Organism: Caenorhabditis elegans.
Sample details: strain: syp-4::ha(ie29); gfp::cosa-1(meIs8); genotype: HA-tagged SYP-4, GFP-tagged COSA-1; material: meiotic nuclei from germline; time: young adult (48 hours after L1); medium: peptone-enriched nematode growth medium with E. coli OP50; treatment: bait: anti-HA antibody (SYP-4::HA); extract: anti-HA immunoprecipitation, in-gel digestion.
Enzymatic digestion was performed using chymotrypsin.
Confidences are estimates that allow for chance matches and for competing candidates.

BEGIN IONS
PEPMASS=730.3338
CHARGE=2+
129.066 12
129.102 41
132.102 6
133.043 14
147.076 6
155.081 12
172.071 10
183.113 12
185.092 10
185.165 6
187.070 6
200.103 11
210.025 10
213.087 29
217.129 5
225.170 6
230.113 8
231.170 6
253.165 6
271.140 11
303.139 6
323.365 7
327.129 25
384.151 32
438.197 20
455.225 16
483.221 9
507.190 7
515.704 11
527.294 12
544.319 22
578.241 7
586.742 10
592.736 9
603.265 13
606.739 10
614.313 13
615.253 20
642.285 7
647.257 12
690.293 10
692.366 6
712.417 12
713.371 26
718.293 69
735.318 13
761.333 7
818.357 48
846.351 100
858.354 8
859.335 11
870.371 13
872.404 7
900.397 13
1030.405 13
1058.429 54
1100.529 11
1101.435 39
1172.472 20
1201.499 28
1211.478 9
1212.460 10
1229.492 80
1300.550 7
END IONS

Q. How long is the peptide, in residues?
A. Number of residues: 14.

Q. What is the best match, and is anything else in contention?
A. GAAC[Carbamidomethyl]SRDQPDNGVL
Assignment confidence: 0.99

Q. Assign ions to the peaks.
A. 129.066 -> b2 | 132.102 -> y1 | 133.043 -> Imm-C(cam) | 172.071 -> int(NG) | 185.092 -> int(PD-CO) | 200.103 -> b3 | 213.087 -> int(PD) | 231.170 -> y2 | 271.140 -> int(NGV) | 327.129 -> int(PDN) | 384.151 -> int(PDNG) | 483.221 -> int(PDNGV) | 586.742 -> b11^2 | 603.265 -> b6 | 606.739 -> b12-NH3^2 | 614.313 -> y6 | 615.253 -> b12^2 | 690.293 -> a7 | 718.293 -> b7 | 818.357 -> a8 | 846.351 -> b8 | 1058.429 -> b10 | 1100.529 -> y10 | 1172.472 -> b11 | 1201.499 -> a12 | 1211.478 -> b12-H2O | 1212.460 -> b12-NH3 | 1229.492 -> b12

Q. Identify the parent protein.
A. Tyrosine--tRNA ligase (yars-1, G5ED95), residues 258 to 271.

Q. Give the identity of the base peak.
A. The peak at m/z 846.351 is assigned to b8, which represents the first 8 residues (GAACSRDQ), charge 1+.